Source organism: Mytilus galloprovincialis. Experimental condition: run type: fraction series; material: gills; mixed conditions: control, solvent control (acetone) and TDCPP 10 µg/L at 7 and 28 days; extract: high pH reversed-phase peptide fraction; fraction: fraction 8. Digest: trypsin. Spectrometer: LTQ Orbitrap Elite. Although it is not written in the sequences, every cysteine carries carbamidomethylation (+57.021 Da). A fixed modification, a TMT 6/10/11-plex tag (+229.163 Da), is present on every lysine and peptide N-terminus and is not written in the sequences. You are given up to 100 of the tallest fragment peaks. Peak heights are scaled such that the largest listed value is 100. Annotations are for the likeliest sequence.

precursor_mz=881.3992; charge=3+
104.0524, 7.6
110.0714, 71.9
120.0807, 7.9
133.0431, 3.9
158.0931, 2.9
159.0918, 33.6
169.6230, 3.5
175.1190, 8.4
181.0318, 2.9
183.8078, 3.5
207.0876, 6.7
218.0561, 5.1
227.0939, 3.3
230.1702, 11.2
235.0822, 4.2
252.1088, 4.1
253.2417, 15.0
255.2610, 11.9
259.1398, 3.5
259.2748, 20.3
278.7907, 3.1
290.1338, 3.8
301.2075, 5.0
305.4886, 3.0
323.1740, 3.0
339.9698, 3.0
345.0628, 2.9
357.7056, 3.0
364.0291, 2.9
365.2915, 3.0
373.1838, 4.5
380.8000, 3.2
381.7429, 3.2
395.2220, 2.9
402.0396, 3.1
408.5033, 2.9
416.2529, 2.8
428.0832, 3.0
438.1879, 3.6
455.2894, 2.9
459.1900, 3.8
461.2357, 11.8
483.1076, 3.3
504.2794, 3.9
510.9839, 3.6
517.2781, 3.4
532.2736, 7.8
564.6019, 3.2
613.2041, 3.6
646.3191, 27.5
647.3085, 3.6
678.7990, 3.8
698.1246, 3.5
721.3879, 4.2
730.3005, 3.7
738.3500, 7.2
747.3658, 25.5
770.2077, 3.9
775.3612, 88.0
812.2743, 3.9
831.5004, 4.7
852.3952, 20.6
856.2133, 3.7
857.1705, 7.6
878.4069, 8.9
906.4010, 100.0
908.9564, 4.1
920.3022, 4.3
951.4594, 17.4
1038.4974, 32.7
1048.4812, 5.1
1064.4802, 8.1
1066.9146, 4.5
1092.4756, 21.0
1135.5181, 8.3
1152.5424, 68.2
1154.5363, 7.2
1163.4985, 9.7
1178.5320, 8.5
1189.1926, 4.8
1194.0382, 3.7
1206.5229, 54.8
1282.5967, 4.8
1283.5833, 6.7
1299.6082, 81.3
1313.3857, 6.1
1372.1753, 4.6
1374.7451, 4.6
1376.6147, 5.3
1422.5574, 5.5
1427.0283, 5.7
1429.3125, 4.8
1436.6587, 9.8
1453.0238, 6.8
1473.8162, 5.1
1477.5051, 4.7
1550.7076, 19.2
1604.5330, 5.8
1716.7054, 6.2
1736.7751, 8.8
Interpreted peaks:
y1: 175.1190
y6: 738.3500
y7: 852.3952
y8: 951.4594
y9: 1038.4974
y10: 1152.5424
y11: 1299.6082
y12: 1436.6587
y13: 1550.7076
y14: 1736.7751
b1: 301.2075
b2: 461.2357
b3: 532.2736
b4: 646.3191
b5: 775.3612
b6: 906.4010
b7: 1092.4756
b8: 1206.5229
y1-NH3: 158.0931
y2-NH3: 259.1398
y3-NH3: 373.1838
y10-NH3: 1135.5181
y11-NH3: 1282.5967
a3: 504.2794
a5: 747.3658
a6: 878.4069
a7: 1064.4802
a8: 1178.5320
internal-NH: 252.1088
internal-WNH: 438.1879
M immonium: 104.0524
H immonium: 110.0714
F immonium: 120.0807
C(cam) immonium: 133.0431
W immonium: 159.0918
cleaved tag: 230.1702
Best candidate: ACANEMWNHFNSVNNSFNTR, probability 0.99
Mods: only the fixed ones; Chemical formula: C109[13C]4H165N34[15N]O35S2; Mass error: +0.2 ppm; Matched intensity: 73%; Order not shown by the fragments: N15-T19